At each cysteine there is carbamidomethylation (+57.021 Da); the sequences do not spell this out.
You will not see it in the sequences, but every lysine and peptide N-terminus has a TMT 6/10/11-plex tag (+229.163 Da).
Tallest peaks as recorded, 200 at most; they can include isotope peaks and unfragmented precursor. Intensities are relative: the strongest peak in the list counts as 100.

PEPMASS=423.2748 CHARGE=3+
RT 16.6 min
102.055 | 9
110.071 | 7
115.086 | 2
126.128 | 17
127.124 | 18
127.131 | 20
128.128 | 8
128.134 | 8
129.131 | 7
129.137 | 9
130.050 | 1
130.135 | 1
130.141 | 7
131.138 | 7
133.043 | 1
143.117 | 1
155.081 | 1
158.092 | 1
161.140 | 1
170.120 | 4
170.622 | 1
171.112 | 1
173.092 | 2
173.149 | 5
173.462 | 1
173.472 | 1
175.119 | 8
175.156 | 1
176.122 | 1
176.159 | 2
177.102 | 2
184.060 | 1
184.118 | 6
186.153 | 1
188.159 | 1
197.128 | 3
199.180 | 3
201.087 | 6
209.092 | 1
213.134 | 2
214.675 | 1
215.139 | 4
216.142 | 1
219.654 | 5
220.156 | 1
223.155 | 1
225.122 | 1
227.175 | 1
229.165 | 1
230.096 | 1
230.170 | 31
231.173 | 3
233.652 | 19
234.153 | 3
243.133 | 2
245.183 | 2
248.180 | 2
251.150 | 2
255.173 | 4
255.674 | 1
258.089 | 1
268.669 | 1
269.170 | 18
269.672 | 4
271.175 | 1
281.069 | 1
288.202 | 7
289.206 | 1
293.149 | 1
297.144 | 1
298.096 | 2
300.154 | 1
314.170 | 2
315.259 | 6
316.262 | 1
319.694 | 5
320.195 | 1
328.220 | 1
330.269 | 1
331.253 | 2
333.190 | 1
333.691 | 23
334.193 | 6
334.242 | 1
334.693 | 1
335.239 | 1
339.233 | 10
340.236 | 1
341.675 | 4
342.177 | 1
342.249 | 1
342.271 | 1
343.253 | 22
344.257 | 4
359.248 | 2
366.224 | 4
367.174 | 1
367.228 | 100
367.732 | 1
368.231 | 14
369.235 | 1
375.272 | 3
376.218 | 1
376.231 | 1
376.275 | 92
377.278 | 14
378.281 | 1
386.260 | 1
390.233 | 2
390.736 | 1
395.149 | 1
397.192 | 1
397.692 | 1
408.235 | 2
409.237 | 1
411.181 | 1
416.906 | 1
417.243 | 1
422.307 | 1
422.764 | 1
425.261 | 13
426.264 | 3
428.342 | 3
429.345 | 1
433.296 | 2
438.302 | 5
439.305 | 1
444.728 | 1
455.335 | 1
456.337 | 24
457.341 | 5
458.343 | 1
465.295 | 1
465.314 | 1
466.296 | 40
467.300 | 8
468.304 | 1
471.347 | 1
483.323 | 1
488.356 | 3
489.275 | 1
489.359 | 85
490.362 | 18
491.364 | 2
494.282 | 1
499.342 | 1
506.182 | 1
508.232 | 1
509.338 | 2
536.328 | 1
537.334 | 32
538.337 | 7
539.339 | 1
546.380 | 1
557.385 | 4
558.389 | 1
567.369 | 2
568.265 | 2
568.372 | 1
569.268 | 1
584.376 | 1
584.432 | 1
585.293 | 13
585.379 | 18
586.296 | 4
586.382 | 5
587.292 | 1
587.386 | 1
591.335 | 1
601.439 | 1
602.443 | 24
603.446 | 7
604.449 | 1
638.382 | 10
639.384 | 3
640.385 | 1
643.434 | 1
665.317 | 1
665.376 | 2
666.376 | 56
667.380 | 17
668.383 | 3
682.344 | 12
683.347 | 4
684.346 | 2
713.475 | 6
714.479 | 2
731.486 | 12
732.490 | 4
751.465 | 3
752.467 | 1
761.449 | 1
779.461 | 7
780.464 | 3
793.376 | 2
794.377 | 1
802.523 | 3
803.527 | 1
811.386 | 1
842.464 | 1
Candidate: HVAELLK
Confidence in the match: 0.99
PTMs: only the fixed ones
Calculated mass: 1266.8066 Da
Precursor error: -3.1 ppm
Explained intensity: 75%
Cleavages seen: 6 of 6
Species: Chaetomium thermophilum
Order not fixed by the main ion series: none
Identified fragments: 376.275 is y1; 489.359 is y2; 245.183 is y2++; 602.443 is y3; 731.486 is y4; 802.523 is y5; 367.228 is b1; 184.118 is b1++; 466.296 is b2; 233.652 is b2++; 537.334 is b3; 269.170 is b3++; 666.376 is b4; 333.691 is b4++; 779.461 is b5; 390.233 is b5++; 359.248 is y1-NH3; 471.347 is y2-H2O; 584.432 is y3-H2O; 713.475 is y4-H2O; 761.449 is b5-H2O; 339.233 is a1; 438.302 is a2; 509.338 is a3; 638.382 is a4; 751.465 is a5; 143.117 is int VA-CO; 171.112 is int VA; 173.092 is int AE-CO; 199.180 is int LL-CO; 201.087 is int AE; 215.139 is int EL-CO; 225.122 is int EL-H2O; 227.175 is int LL; 243.133 is int EL; 300.154 is int VAE; 314.170 is int AEL; 102.055 is E immonium; 110.071 is H immonium; 230.170 is cleaved tag; 126.128 is tag reporter; 127.124 is tag reporter; 127.131 is tag reporter; 128.128 is tag reporter; 128.134 is tag reporter; 129.131 is tag reporter; 129.137 is tag reporter; 130.135 is tag reporter; 130.141 is tag reporter; 131.138 is tag reporter; 216.142 is int EL-CO M+1; 231.173 is cleaved tag M+1; 234.153 is b2++ M+1; 269.672 is b3++ M+1; 334.193 is b4++ M+1; 334.693 is b4++ M+2; 340.236 is a1 M+1; 368.231 is b1 M+1; 369.235 is b1 M+2; 377.278 is y1 M+1; 378.281 is y1 M+2; 390.736 is b5++ M+1; 439.305 is a2 M+1; 467.300 is b2 M+1; 468.304 is b2 M+2; 490.362 is y2 M+1; 491.364 is y2 M+2; 538.337 is b3 M+1; 539.339 is b3 M+2; 603.446 is y3 M+1; 604.449 is y3 M+2; 639.384 is a4 M+1; 640.385 is a4 M+2; 667.380 is b4 M+1; 668.383 is b4 M+2; 714.479 is y4-H2O M+1; 732.490 is y4 M+1; 752.467 is a5 M+1; 780.464 is b5 M+1; 803.527 is y5 M+1

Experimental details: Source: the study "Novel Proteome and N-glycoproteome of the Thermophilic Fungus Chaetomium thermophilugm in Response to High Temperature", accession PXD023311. Sample from Thermochaetoides thermophila. Digestion: trypsin. Spectra were recorded on Q Exactive Plus using HCD fragmentation.